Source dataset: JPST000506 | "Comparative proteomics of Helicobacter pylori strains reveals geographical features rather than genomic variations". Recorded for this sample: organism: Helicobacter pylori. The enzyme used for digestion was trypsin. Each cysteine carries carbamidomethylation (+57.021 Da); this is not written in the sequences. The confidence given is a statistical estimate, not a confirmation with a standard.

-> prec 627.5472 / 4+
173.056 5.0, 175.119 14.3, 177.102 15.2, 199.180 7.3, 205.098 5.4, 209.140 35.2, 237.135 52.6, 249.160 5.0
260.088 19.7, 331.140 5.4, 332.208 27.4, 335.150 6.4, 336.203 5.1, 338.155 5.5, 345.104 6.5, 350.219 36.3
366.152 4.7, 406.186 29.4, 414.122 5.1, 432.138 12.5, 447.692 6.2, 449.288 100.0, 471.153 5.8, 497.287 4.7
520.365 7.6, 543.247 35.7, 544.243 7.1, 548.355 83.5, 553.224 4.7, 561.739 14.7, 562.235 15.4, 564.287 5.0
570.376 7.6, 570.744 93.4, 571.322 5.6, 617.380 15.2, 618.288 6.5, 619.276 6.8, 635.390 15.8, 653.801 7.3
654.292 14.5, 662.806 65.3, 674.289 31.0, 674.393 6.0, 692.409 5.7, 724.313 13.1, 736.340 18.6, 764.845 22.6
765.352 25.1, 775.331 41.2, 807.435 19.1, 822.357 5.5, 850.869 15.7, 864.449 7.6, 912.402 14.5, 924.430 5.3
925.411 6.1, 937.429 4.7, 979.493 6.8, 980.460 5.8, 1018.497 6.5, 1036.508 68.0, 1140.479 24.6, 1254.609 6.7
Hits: {"HVIVVSGDGDGFAIGGNHTMHACR": "secure"}
Intensity explained: 89%
Backbone bonds with an ion: 20 of 23
Explained peaks: y(1) +R at 175.12, y(2) +C at 335.15, y(3) +A at 406.19, y(4) +H at 543.25, y(5) +M at 674.29, y(6) +T at 775.33, y(7) +H at 912.40, y(10) +GGN at 1140.48, y(10)++ at 570.74, y(12)++ +AI at 662.81, y(13)++ +F at 736.34, y(14)++ +G at 764.85, y(15)++ +D at 822.36, y(16)++ +G at 850.87, b(2) +HV at 237.14, b(3) +I at 350.22, b(4) +V at 449.29, b(5) +V at 548.36, b(6) +S at 635.39, b(7) +G at 692.41, b(8) +D at 807.44, b(9) +G at 864.45, b(10) +D at 979.49, b(11) +G at 1036.51, b(13) +FA at 1254.61, y(7)-H2O++ at 447.69, y(10)-H2O++ at 561.74, y(10)-NH3++ at 562.24, y(11)-H2O++ at 618.29, y(12)-H2O++ at 653.80, y(12)-NH3++ at 654.29, b(3)-H2O at 332.21, b(6)-H2O at 617.38, b(7)-H2O at 674.39, b(11)-H2O at 1018.50, a(2) at 209.14, a(5) at 520.37, internal GD at 173.06, internal GF-CO at 177.10, internal GF at 205.10, internal SGD at 260.09, internal GDGD at 345.10, internal GGNH at 366.15, y(14)++ isotope at 765.35